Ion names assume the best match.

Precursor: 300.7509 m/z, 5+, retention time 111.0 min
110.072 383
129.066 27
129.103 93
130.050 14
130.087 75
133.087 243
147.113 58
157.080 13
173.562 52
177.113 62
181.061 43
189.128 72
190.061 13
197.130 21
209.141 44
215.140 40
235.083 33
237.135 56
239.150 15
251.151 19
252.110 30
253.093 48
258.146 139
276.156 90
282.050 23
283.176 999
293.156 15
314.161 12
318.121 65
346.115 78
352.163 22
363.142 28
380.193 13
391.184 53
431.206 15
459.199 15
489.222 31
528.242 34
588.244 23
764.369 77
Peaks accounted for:
y1 +K 147.113
y2 +E 276.156
y3 +D 391.184
y4 +H 528.242
y5++ +V 314.161
y6 +H 764.369
y7+++ +I 293.156
y1-H2O 129.103
y1-NH3 130.087
y2-H2O 258.146
b3-H2O 363.142
int. VHD 352.163
int. HLE 380.193
int. HVHD 489.222
imm. H 110.072
Proposed peptide: ENHLEIHVHDEK (0.99)
PTMs: none
Formula: C64H98N20O22
Intensity explained: 35%
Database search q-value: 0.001
Source protein: Cytosol aminopeptidase (pepA, O25294)
Residues: 203-214
Protein's organism: Helicobacter pylori
Observed mass: 1498.718 Da
Order taken from the database: E1-E5

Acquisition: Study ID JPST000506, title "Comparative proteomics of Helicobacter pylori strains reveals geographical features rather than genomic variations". Proteins were digested with trypsin.